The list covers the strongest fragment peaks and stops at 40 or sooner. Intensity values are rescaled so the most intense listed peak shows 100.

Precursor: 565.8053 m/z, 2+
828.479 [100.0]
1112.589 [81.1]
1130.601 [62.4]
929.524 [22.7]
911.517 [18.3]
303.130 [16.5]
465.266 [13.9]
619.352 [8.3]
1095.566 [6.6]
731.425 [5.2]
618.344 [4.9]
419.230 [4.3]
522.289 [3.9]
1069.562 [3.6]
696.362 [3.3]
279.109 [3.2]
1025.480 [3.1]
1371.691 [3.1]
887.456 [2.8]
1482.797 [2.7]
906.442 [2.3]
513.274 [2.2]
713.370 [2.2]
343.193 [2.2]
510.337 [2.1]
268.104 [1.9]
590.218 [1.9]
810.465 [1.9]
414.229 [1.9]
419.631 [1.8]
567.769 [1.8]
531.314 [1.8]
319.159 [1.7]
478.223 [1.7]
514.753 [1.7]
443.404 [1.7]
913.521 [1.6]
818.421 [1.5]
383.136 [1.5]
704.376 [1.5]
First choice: SNTPIK(lac)VDGK, 0.75
What each peak is: 303.130 -> b3, 319.159 -> y3, 465.266 -> y8^2, 522.289 -> y9^2, 618.344 -> y5, 696.362 -> b6-NH3, 713.370 -> b6, 731.425 -> y6, 810.465 -> y7-H2O, 828.479 -> y7, 911.517 -> y8-H2O, 929.524 -> y8, 1130.601 -> prec

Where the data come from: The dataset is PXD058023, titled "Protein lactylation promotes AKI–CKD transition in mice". Taxonomy: Mus musculus. Digestion of the proteins employed trypsin. Acquisition was done on timsTOF Pro. Peaks come from MaxQuant's processed lists, in which most multiply charged fragments are given as 1+.